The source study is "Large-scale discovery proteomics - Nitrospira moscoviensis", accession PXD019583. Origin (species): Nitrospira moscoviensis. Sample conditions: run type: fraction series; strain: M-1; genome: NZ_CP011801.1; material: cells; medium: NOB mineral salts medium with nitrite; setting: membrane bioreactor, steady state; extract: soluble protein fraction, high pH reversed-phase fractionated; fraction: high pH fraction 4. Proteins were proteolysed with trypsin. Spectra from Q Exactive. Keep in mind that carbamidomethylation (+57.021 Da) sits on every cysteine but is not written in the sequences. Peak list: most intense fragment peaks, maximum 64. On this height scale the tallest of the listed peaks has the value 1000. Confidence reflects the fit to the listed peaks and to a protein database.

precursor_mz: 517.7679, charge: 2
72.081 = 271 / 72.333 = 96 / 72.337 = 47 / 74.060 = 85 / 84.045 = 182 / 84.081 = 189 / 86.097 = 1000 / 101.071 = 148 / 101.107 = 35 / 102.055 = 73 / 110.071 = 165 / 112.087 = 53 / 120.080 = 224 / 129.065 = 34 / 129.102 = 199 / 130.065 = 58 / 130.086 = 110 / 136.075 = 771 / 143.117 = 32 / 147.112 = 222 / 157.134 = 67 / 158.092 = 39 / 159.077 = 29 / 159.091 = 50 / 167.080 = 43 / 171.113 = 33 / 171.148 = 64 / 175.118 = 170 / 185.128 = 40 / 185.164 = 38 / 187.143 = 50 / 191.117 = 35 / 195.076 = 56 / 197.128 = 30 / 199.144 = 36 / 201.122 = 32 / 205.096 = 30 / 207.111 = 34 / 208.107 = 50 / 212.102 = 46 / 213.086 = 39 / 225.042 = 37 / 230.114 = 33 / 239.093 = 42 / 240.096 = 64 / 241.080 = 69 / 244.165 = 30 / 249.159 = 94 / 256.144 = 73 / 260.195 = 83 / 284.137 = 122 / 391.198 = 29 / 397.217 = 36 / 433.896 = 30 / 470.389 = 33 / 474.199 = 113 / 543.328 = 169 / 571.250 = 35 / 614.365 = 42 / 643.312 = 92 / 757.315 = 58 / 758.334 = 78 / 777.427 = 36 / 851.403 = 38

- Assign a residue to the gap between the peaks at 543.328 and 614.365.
  A residue mass of 71.037, that of alanine (A), matches the observed gap of 71.037.

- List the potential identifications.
  QEYAPWIK [near certain]

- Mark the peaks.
  - y1, 147.112
- y2, 260.195
- y4, 543.328
- y5, 614.365
- y6, 777.427
- y1-H2O, 129.102
- y1-NH3, 130.086
- b2-H2O, 240.096
- b2-NH3, 241.080
- b4-H2O, 474.199
- b5-H2O, 571.250
- a1, 101.071
- a2, 230.114
- int(PW-CO), 256.144
- int(PW), 284.137
- imm(E-H2O), 84.045
- imm(K-NH3), 84.081
- imm(L/I), 86.097
- imm(K), 101.107
- imm(E), 102.055
- imm(Y), 136.075
- imm(W), 159.091

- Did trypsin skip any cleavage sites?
  No site was missed.

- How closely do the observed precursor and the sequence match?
  theoretical_mz=517.7689; error=-2.0 ppm.

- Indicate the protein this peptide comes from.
  Segregation and condensation protein B (scpB, A0A0K2G9Y9), residues 116 to 123.